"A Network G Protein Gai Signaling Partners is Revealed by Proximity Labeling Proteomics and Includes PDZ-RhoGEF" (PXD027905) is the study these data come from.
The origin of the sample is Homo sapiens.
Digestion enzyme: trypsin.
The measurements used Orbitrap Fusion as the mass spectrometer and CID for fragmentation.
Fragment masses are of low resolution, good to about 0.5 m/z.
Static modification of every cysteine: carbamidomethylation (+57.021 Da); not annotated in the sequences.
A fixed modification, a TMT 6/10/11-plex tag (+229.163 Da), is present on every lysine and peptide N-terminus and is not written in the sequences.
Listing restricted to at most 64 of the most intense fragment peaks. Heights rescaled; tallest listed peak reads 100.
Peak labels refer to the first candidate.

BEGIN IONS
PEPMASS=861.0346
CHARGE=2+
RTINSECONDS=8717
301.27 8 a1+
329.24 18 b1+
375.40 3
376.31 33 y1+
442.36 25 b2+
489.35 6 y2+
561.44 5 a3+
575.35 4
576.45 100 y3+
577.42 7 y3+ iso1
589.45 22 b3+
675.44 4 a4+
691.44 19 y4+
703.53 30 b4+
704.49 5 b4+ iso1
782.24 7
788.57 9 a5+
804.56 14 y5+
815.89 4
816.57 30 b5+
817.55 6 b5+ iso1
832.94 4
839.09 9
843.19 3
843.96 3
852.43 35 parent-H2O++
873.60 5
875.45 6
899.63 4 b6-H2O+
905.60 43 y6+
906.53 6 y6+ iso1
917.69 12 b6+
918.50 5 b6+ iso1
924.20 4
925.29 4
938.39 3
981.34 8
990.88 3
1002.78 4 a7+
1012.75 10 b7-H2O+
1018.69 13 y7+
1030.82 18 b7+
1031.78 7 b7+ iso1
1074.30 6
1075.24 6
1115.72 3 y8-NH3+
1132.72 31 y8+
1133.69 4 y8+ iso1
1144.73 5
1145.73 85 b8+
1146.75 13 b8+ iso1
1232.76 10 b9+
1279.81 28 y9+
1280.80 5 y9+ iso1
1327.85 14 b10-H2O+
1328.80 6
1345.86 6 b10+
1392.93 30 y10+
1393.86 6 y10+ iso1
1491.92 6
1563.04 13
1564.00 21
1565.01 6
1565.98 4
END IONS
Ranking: {"VLFNITLDSIK": 0.99}
PTMs: only the fixed ones
Calculated mass: 1720.0541 Da
Precursor mass error: +0.3 ppm
Intensity explained: 83%
Backbone bonds with an ion: 10 of 10
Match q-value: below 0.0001
From protein: Chaperone Ric-8A (RIC8A, Q9NPQ8)
Protein positions: 227-237
Organism: Homo sapiens
Residues whose order the peaks leave open: none